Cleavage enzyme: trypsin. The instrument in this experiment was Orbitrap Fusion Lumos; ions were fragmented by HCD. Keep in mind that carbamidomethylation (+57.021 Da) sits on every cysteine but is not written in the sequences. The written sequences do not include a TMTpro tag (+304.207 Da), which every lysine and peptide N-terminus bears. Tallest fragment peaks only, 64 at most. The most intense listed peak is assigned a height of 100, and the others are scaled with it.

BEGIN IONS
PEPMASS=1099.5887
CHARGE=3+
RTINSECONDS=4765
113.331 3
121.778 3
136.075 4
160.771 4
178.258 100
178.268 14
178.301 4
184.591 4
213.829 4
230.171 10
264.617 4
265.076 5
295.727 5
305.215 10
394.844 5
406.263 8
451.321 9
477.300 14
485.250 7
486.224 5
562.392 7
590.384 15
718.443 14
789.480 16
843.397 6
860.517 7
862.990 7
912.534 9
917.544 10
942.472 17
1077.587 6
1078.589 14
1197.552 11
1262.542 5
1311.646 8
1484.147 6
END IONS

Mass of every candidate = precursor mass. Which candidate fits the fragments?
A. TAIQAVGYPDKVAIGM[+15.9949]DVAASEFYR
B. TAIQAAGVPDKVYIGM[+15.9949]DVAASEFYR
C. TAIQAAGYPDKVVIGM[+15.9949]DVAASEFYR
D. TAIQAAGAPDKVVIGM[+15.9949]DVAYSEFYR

C - TAIQAAGYPDKVVIGM[+15.9949]DVAASEFYR. Matched b and y ions per candidate: 8 for A, 10 for B, 12 for C and 8 for D.

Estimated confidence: 0.99
Fragment assignments:
* 942.472 = y8
* 789.480 = b5
* 590.384 = b3
* 718.443 = b4
* 477.300 = b2
* 1197.552 = y11-CH4SO
* 917.544 = b7
* 305.215 = intact tag
* 912.534 = b12^2
* 406.263 = b1
* 485.250 = y3
* 860.517 = b6
* 562.392 = a3
* 862.990 = b11^2
* 843.397 = y7
* 136.075 = imm(Y)